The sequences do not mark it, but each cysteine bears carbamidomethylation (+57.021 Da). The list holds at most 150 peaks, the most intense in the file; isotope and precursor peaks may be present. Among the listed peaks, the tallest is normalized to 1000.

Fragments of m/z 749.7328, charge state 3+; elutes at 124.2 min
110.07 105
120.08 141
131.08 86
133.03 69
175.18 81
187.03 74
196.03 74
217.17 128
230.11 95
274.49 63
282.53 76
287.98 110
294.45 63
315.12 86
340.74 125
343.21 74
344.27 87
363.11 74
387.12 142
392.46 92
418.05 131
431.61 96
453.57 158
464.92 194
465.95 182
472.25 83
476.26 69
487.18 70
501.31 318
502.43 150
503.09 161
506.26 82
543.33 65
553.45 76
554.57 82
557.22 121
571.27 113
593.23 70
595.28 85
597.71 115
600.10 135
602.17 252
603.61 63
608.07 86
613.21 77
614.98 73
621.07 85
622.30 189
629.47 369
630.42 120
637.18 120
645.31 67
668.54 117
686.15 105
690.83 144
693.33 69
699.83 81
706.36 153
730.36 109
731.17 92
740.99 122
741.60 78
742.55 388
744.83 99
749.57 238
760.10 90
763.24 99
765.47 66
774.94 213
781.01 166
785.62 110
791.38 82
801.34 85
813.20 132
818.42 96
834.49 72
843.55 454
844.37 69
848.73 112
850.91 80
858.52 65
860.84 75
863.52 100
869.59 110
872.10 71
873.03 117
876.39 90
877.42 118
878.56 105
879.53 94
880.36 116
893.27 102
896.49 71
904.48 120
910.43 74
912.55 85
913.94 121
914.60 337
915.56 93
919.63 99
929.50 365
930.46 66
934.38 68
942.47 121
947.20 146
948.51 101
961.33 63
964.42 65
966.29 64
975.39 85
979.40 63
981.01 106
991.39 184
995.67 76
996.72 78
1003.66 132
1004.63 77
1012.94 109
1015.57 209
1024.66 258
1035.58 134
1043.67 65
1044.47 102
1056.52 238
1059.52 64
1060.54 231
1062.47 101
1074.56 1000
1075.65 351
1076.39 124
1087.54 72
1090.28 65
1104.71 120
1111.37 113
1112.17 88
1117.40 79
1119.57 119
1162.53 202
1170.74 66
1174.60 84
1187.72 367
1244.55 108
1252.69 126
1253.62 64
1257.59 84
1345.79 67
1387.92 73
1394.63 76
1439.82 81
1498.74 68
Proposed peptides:
1) IQFNDLQ[Deamidated]SLLCATLQNVLR, low, 50%
2) IQFN[Deamidated]DLQSLLCATLQNVLR, very low, 25%
3) IQ[Deamidated]FNDLQSLLCATLQNVLR, very low, 15%
Source protein: Importin subunit beta-1 (KPNB1, Q14974) | Species: Homo sapiens | Observed mass: 2246.177 Da
Annotated peaks for the first candidate: imm. F 120.08 | y1 175.18 | y4 501.31 | y5 629.47 | y5 iso1 630.42 | y6 742.55 | y7 843.55 | y7 iso1 844.37 | y15(2+) 873.03 | y8-18 896.49 | y8 914.60 | y8 iso1 915.56 | b8-18 929.50 | y17(2+) 1003.66 | b9 1060.54 | y9 1074.56 | y9 iso1 1075.65 | y10 1187.72 | y12 1387.92

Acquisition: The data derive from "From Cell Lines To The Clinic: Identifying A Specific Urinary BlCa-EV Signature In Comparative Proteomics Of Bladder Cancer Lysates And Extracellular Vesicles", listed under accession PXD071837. Sample from Homo sapiens. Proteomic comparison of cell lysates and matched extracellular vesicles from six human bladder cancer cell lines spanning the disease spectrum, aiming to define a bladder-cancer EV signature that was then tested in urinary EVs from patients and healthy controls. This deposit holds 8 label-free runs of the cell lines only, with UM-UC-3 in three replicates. Cleaved with trypsin. Acquisition details: instrument Orbitrap Eclipse, fragmentation HCD. Fragment tolerance: 0.5 m/z.